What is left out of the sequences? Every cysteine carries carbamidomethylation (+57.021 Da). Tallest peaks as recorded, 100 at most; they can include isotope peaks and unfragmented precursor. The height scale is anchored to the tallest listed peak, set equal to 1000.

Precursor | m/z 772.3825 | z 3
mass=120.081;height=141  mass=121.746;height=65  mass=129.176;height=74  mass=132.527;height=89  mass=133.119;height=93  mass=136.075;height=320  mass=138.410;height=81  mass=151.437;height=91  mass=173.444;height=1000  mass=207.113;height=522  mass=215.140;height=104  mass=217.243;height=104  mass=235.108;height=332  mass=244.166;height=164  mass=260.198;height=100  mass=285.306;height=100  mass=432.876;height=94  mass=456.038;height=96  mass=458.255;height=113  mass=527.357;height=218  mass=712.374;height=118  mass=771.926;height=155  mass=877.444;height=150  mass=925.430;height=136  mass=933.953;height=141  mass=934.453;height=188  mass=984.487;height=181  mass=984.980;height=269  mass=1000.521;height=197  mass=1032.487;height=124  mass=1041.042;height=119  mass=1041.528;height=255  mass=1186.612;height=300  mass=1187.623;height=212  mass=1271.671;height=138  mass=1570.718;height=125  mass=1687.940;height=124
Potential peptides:
1. AYITDGGTNHVWDQETPAVLK | 0.90
Mods: none; Calculated mass: 2314.1230 Da; Share of listed intensity explained: 46%; Bonds covered: 7 of 20; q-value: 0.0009; Taxon: Mus musculus
Fragment matches: 260.198: y2 | 527.357: y5 | 1000.521: y9 | 1186.612: y10 | 933.953: y17^2 | 984.487: y18^2 | 235.108: b2 | 925.430: y17-NH3^2 | 207.113: a2 | 136.075: immonium Y | 934.453: y17^2 M+1 | 984.980: y18^2 M+1 | 1187.623: y10 M+1

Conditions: Species sampled: Mus musculus. Immunoprecipitation of SLX/SLXL1 from mouse testis lysate followed by mass spectrometry. Testes from wild type, Slx knockout, Slxl1 knockout and double knockout males were compared to identify interacting proteins. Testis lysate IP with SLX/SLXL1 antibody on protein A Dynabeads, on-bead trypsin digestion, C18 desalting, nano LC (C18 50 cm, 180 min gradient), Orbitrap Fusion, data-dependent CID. Recorded for this sample: material: testis lysate; treatment: SLX/SLXL1 antibody immunoprecipitation. Protein digestion was performed with trypsin. Fragmentation: HCD.